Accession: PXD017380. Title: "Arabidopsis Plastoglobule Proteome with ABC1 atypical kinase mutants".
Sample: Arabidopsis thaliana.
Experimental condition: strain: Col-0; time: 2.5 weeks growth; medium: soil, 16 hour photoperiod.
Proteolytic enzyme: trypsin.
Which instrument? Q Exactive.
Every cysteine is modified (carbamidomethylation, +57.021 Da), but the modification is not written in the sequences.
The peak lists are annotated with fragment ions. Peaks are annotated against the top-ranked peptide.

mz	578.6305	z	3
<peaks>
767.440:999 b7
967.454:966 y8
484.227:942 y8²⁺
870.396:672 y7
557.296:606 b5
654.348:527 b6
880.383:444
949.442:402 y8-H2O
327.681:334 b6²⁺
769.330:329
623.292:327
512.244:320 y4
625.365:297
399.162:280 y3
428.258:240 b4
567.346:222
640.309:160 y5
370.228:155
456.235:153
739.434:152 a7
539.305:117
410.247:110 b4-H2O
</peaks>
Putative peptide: AEKVEPLPTEQLNEH 99%
Modifications: none
Theoretical neutral mass: 1732.8632 Da